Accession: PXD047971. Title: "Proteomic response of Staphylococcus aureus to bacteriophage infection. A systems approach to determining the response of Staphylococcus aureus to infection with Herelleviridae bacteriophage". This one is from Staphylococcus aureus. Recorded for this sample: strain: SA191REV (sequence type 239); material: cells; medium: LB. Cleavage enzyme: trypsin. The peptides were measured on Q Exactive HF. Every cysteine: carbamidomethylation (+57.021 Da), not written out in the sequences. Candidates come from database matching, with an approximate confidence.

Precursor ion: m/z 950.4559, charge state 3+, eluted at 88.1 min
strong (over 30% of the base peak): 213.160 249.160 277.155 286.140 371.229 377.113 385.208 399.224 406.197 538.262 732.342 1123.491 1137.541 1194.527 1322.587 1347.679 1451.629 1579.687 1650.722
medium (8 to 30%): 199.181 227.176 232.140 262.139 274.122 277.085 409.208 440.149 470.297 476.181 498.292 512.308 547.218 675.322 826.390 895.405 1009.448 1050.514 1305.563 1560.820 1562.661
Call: VLGDIIICTDVAQEQANNYGHSFER
How sure: very high, 99%
Modifications: only the fixed ones
Precursor mass error: +0.3 ppm
Bond coverage: 14 of 24
Peak annotations: y4 = 538.262 | y5 = 675.322 | y6 = 732.342 | y7 = 895.405 | y8 = 1009.448 | y9 = 1123.491 | y10 = 1194.527 | y11 = 1322.587 | y12 = 1451.629 | y13 = 1579.687 | y14 = 1650.722 | b2 = 213.160 | b4 = 385.208 | b5 = 498.292 | y11-NH3 = 1305.563 | y13-NH3 = 1562.661 | a5 = 470.297 | II-CO internal = 199.181 | II internal = 227.176 | IC internal = 274.122 | LGD internal = 286.140 | CTD internal = 377.113 | LGDI internal = 399.224 | CTDV internal = 476.181